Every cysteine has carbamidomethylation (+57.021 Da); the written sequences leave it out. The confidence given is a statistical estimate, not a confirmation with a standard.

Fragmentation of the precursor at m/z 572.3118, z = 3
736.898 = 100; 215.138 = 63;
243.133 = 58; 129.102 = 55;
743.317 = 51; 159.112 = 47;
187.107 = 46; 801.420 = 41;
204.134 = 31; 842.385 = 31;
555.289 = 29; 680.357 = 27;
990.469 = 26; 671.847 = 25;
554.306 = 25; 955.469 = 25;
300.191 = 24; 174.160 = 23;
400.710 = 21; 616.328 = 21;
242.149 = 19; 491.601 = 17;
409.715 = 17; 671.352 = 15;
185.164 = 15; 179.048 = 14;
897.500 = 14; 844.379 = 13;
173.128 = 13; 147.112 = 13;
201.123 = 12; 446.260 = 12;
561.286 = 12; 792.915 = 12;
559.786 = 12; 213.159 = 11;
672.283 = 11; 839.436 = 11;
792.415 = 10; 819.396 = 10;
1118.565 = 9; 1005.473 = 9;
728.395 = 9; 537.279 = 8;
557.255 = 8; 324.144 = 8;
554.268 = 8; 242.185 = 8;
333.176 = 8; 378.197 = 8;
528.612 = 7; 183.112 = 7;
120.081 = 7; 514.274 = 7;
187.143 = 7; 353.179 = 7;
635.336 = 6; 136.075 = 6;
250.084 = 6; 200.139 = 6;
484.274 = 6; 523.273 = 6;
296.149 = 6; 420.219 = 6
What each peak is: 129.102 = y1-H2O | 147.112 = y1 | 187.107 = y2-NH3 | 204.134 = y2 | 215.138 = a2 | 242.149 = internal IQ | 242.185 = internal LK | 243.133 = b2 | 333.176 = y3 | 400.710 = y7-H2O(2+) | 409.715 = y7(2+) | 446.260 = y4 | 484.274 = b4 | 491.601 = y13(3+) | 559.786 = y10(2+) | 561.286 = y5 | 616.328 = y11(2+) | 635.336 = b11(2+) | 671.352 = y12-H2O(2+) | 671.847 = y12-NH3(2+) | 680.357 = y12(2+) | 736.898 = y13(2+) | 792.415 = y14-H2O(2+) | 792.915 = y14-H2O(2+) iso1 | 801.420 = y14(2+) | 897.500 = b8 | 990.469 = y9 | 1118.565 = y10
Proposed sequence: LEIQLKGDEKDLEGK - very high, 99%
Modifications: none
Molecular formula: C74H127N19O27
Precursor error: -0.8 ppm
Matched intensity: 58%
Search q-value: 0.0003
Protein: Elongation factor 2 (EFT2, Q5A0M4)
Taxon: Candida albicans
Neutral mass: 1713.914 Da
Residues the ladder does not order: G7-D8, E9-K10

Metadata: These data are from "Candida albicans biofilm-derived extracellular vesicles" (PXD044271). Origin (species): Candida albicans. Recorded for this sample: strain: SC5314; material: biofilm-derived extracellular vesicles; medium: RPMI 1640 with HEPES; time: 48 h biofilm growth. Protease used: trypsin. Measured on Q Exactive HF.